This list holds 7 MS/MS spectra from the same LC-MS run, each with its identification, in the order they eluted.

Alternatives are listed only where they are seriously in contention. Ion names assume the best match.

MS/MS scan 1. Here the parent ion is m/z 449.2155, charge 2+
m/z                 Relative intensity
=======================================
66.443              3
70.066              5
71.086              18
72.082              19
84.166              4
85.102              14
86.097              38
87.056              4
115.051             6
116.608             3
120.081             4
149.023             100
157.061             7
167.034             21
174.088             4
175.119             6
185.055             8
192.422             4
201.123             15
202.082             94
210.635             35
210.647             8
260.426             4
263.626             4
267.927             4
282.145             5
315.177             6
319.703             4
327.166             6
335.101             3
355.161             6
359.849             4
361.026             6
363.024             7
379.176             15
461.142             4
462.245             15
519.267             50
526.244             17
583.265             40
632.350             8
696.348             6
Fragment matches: 175.119 = y1 +R, 379.176 = y3 +GM(ox), 526.244 = y4 +F, 263.626 = y4^2, 583.265 = y5 +G, 696.348 = y6 +L, 202.082 = b2 +SN, 315.177 = y3-CH4SO, 462.245 = y4-CH4SO, 519.267 = y5-CH4SO, 632.350 = y6-CH4SO, 185.055 = b2-NH3, 355.161 = b4-NH3, 174.088 = a2, 86.097 = L/I immonium, 87.056 = N immonium, 120.081 = F immonium
Match: SNLGFGM(ox)R (very strong)
Mods: oxidation on M7
Mass error: -1.1 ppm
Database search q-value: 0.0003
Residues the ladder does not order: S1-N2, G6-M7

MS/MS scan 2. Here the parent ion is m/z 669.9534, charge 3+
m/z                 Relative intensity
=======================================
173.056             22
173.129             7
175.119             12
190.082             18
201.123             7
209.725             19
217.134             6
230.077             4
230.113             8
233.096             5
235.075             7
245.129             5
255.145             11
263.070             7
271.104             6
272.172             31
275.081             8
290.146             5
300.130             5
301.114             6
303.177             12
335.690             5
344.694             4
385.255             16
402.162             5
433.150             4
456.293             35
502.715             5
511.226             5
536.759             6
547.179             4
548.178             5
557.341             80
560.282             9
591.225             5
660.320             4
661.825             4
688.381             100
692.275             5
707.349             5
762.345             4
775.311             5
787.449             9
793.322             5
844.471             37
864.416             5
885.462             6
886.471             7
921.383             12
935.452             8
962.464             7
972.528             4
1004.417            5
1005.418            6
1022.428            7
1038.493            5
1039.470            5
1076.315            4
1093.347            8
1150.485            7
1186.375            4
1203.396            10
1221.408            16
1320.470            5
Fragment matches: 175.119 = y1 +R, 272.172 = y2 +P, 385.255 = y3 +I, 456.293 = y4 +A, 557.341 = y5 +T, 688.381 = y6 +M, 344.694 = y6^2, 787.449 = y7 +V, 844.471 = y8 +G, 972.528 = y10 +GA, 275.081 = b3 +GGC(cam), 433.150 = b5 +SA, 548.178 = b6 +D, 1093.347 = b12, 1221.408 = b14 +AG, 1320.470 = b15 +V, 255.145 = y2-NH3, 335.690 = y6-H2O^2, 1076.315 = b12-NH3, 1203.396 = b14-H2O, 173.056 = GD internal, 230.077 = DN internal, 233.096 = MT internal, 301.114 = ADN internal
Match: GGC(cam)SADNDSGDGAGVMTAIPR (very strong)
Mods: carbamidomethylation on C3
Mass error: -1.9 ppm
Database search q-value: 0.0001
Residues the ladder does not order: G1-C3, S4-A5, N7-D11

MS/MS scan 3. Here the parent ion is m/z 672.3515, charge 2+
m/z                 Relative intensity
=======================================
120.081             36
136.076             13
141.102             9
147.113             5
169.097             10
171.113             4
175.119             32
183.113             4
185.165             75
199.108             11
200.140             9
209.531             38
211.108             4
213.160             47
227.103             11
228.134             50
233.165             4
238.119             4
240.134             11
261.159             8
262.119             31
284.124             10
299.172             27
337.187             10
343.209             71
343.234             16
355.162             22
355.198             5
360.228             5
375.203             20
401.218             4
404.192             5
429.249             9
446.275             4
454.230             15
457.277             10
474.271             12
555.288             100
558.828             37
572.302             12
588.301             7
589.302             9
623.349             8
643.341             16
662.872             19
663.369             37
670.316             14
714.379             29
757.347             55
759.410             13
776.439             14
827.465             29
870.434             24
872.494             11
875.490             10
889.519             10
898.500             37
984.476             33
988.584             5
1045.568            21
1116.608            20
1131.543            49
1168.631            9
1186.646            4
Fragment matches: 175.119 = y1 +R, 343.209 = y3 +PA, 555.288 = y5 +PD, 670.316 = y6 +D, 757.347 = y7 +S, 870.434 = y8 +L, 984.476 = y9 +N, 1131.543 = y10 +F, 213.160 = b2 +VI, 360.228 = b3 +F, 474.271 = b4 +N, 185.165 = a2, 446.275 = a4, 141.102 = PA-CO internal, 169.097 = PA internal, 200.140 = NL-CO internal, 228.134 = NL internal, 233.165 = IF-CO internal, 261.159 = IF internal, 262.119 = FN internal, 284.124 = DPA internal, 375.203 = IFN internal, 120.081 = F immonium
Match: VIFNLSDPDPAR (very strong)
Mods: none
Mass error: +0.2 ppm
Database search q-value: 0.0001
Residues the ladder does not order: V1-I2, P8-D9, P10-A11

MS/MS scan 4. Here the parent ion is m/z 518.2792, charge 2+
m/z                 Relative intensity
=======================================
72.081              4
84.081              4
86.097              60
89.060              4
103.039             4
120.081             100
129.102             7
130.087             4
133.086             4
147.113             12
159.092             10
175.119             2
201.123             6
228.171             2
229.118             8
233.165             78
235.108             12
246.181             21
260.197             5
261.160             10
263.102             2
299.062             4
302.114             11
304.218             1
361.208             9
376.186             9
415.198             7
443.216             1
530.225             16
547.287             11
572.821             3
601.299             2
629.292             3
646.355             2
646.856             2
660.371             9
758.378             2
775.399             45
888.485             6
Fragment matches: 147.113 = y1 +K, 246.181 = y2 +V, 361.208 = y3 +D, 547.287 = y4 +W, 660.371 = y5 +L, 775.399 = y6 +D, 888.485 = y7 +I, 261.160 = b2 +FI, 376.186 = b3 +D, 129.102 = y1-H2O, 130.087 = y1-NH3, 228.171 = y2-H2O, 758.378 = y6-NH3, 233.165 = a2, 201.123 = ID-CO internal, 229.118 = ID internal, 302.114 = WD internal, 415.198 = DLW internal, 530.225 = DLWD internal, 72.081 = V immonium, 84.081 = K-NH3 immonium, 86.097 = L/I immonium, 120.081 = F immonium, 159.092 = W immonium
Match: FIDLWDVK (very strong)
Mods: none
Mass error: +0.2 ppm
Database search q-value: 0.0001
Residues the ladder does not order: none

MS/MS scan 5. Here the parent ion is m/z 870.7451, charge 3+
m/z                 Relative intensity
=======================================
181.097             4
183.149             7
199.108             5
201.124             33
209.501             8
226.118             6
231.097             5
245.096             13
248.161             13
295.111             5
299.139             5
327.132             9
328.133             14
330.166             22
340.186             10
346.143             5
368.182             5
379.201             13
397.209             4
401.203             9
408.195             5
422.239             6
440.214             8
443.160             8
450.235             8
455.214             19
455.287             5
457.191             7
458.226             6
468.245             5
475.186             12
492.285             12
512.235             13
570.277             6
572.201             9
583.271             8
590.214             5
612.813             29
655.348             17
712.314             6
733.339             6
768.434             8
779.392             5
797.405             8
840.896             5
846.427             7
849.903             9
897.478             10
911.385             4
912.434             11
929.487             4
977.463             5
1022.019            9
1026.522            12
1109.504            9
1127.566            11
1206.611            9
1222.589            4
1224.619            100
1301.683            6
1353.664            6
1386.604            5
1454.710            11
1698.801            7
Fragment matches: 248.161 = y2 +TK, 379.201 = y3 +M, 492.285 = y4 +L, 655.348 = y5 +Y, 768.434 = y6 +I, 897.478 = y7 +E, 1026.522 = y8 +E, 1127.566 = y9 +T, 1224.619 = y10 +P, 612.813 = y10^2, 1353.664 = y11 +E, 1454.710 = y12 +T, 1698.801 = y14 +PM(ox), 849.903 = y14^2, 201.124 = b2 +SI, 330.166 = b3 +E, 401.203 = b4 +A, 458.226 = b5 +G, 797.405 = b8 +PLE, 912.434 = b9 +D, 1386.604 = b13, 181.097 = y3-H2O^2, 1206.611 = y10-H2O, 840.896 = y14-H2O^2, 440.214 = b5-H2O, 779.392 = b8-H2O, 199.108 = PT internal, 226.118 = AGP internal, 231.097 = TE internal, 245.096 = PM(ox) internal, 328.133 = PM(ox)T-H2O internal, 340.186 = PLE internal, 346.143 = PM(ox)T internal, 397.209 = GPLE internal, 408.195 = YLM internal, 455.214 = PLED internal, 457.191 = EPTE internal, 475.186 = PM(ox)TE internal, 570.277 = PTEEI internal, 733.339 = PTEEIY internal
Match: SIEAGPLEDPM(ox)TEPTEEIYLMTK (very strong)
Mods: oxidation on M11
Mass error: +0.2 ppm
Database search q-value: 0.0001
Residues the ladder does not order: S1-I2, P6-E8, P10-M11, T22-K23

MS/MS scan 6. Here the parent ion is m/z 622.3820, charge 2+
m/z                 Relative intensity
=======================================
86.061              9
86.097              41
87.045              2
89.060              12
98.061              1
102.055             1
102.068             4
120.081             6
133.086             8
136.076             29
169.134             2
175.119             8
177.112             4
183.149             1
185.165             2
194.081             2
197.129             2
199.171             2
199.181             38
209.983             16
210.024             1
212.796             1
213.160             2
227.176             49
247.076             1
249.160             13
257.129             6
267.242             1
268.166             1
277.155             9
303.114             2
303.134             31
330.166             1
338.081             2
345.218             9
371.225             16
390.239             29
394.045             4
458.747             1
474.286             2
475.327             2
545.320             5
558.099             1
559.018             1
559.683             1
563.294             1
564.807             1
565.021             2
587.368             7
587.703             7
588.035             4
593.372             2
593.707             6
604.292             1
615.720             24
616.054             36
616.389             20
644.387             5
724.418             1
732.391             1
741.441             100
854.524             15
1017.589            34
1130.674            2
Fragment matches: 175.119 = y1 +R, 474.286 = y3 +WL, 545.320 = y4 +A, 644.387 = y5 +V, 741.441 = y6 +P, 371.225 = y6^2, 854.524 = y7 +L, 1017.589 = y8 +Y, 1130.674 = y9 +L, 227.176 = b2 +LL, 390.239 = b3 +Y, 724.418 = y6-NH3, 199.181 = a2, 169.134 = PV-CO internal, 197.129 = PV internal, 249.160 = LY-CO internal, 268.166 = PVA internal, 277.155 = LY internal, 86.097 = L/I immonium, 136.076 = Y immonium
Match: LLYLPVAWLR (very strong)
Mods: none
Mass error: +0.5 ppm
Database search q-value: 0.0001
Residues the ladder does not order: W8-L9

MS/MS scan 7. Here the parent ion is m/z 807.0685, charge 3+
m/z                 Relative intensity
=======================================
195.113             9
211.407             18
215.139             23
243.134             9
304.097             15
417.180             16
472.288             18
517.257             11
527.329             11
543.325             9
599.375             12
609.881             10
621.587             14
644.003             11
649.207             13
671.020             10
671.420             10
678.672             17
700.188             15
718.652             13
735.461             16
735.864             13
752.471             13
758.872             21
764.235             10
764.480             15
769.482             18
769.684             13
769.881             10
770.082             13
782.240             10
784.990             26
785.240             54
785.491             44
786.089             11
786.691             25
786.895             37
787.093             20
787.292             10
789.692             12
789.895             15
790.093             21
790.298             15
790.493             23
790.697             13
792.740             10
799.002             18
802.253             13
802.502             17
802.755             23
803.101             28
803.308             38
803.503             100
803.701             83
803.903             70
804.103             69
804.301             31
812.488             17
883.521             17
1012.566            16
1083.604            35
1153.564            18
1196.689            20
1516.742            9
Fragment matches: 472.288 = y4, 543.325 = y5 +A, 1516.742 = y13, 758.872 = y13^2, 243.134 = b2 +EL, 1153.564 = b9, 215.139 = a2
Match: ELFDWLVSYIDETQHAPSIR (strong)
Mods: none
Mass error: -0.8 ppm
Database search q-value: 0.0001
Residues the ladder does not order: E1-L2, F3-V7, S8-Y9, I10-H15, P17-R20

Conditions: The sample comes from Synechocystis sp. PCC 6803 substr. GT-I. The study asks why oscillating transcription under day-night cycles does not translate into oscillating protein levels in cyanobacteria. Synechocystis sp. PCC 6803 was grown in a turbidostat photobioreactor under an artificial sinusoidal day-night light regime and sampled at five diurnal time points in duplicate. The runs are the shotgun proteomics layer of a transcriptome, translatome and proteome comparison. Recorded for this sample: strain: PCC 6803 substrain GT-I; material: cells; medium: BG-11; setting: turbidostat photobioreactor, artificial day-night light regime, 7% CO2. The peptides come from proteins digested with trypsin. Tandem mass spectra were obtained on Q Exactive HF by means of HCD fragmentation.